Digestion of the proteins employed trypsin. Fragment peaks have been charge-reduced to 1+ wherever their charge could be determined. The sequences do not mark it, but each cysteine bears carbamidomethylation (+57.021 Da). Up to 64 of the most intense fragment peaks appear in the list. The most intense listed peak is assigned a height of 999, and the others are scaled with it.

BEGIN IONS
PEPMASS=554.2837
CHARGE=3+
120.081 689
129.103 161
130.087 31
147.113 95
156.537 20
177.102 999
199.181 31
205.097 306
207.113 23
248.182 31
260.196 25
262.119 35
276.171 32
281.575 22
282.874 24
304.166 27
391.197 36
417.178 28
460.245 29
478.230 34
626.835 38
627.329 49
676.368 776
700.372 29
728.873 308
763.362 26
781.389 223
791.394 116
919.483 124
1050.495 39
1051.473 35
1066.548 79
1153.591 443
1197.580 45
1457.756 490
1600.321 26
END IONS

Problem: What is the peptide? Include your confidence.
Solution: GFGFVSFKDPGDFIK
Estimated confidence: high, 99%

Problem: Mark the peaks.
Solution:
| m/z | ion |
|---|---|
| 120.081 | immonium F |
| 129.103 | y1-H2O |
| 130.087 | y1-NH3 |
| 147.113 | y1 |
| 177.102 | a2 |
| 205.097 | b2 |
| 260.196 | y2 |
| 262.119 | b3 |
| 276.171 | int(FK) |
| 304.166 | int(GFV) |
| 391.197 | int(FKD) |
| 417.178 | int(PGDF) |
| 460.245 | y8²⁺ |
| 478.230 | int(SFKD) |
| 626.835 | y11²⁺ |
| 676.368 | y6 |
| 700.372 | y12²⁺ |
| 728.873 | y13²⁺ |
| 791.394 | y7 |
| 919.483 | y8 |
| 1066.548 | y9 |
| 1153.591 | y10 |

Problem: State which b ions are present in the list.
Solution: b2 and b3.

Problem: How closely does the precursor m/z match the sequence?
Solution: The computed m/z is 554.2838; the error is therefore -0.3 ppm.

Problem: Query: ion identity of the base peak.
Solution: m/z 177.102 corresponds to a2, i.e. the first 2 residues (GF), charge 1+, minus CO.

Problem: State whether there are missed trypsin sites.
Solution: 1 left uncut: after K8.